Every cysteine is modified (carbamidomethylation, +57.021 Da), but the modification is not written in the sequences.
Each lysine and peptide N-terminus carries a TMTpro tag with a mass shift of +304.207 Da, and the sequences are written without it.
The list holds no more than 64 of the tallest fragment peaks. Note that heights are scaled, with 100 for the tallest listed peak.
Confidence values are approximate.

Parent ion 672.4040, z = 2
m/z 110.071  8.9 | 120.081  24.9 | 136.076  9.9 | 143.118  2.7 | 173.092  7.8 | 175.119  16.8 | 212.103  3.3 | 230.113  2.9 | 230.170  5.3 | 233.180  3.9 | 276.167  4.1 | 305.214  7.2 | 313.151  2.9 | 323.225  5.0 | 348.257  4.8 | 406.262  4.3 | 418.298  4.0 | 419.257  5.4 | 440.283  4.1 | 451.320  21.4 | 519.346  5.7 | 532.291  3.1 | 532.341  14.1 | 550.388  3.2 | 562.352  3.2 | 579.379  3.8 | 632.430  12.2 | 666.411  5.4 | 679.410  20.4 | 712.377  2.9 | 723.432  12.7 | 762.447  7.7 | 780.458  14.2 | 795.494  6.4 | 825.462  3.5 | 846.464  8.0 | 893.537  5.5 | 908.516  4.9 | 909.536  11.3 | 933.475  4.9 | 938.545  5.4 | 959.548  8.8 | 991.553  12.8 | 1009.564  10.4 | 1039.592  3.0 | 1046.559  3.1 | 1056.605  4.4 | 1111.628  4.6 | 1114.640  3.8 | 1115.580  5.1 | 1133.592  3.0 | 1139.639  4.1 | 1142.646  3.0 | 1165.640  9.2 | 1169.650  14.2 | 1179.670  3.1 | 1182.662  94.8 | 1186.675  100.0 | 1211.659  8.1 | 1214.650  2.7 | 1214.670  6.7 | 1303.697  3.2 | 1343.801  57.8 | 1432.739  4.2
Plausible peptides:
* TLLYNFIR 0.99
Chemical formula: C58[13C]7H103N13[15N]2O15
Bond coverage: 7 of 7
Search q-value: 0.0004
Observed mass: 1342.793 Da
Order taken from the database: none
Fragment matches: y1 = 175.119, y5 = 712.377, y6 = 825.462, y7 = 938.545, b1 = 406.262, b2 = 519.346, b3 = 632.430, b4 = 795.494, b5 = 909.536, b6 = 1056.605, y4-NH3 = 532.291, parent = 1343.801, imm(F) = 120.081, imm(Y) = 136.076, intact tag = 305.214

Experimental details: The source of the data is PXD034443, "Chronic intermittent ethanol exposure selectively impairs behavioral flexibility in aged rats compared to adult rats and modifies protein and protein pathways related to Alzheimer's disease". The sample material stems from Rattus norvegicus. Sample conditions: material: hippocampus; time: aged (70 weeks old at start); tmt mix: ethanol gavage and water gavage rats; fraction: 24. Proteins were subjected to digestion with trypsin. Source instrument: Q Exactive HF.